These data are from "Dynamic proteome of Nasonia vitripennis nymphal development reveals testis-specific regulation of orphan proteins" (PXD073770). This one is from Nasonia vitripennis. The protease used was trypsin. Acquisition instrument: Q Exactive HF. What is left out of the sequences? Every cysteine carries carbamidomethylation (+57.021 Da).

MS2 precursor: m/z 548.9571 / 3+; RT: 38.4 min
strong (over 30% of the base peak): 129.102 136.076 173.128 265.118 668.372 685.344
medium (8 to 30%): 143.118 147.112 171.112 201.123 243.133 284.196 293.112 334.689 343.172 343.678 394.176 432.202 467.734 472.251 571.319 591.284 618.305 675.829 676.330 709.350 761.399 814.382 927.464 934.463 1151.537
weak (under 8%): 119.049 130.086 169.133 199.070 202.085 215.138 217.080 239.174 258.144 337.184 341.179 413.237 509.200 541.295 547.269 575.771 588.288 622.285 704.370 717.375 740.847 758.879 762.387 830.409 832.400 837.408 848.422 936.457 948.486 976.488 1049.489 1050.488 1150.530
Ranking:
  KLQWEKDVAEAAEK	highly likely
Modified residues: none; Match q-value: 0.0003; Measured neutral mass: 1643.849 Da; Stretches of unproven order: L2-K6, E10-E13
Assignments: [(147.112, "y1 +K"), (547.269, "y5"), (618.305, "y6 +A"), (717.375, "y7 +V"), (832.400, "y8 +D"), (758.879, "y13^2"), (129.102, "y1-H2O"), (130.086, "y1-NH3"), (258.144, "y2-H2O"), (814.382, "y8-H2O")]
Probable co-eluting peptide: YESLTDPSKLDSCK/3 at m/z 548.26, with b2 293.112, y3 394.176, y4 509.200, y5 622.285, y7 837.408, y8 934.463, y9 1049.489, y10 1150.530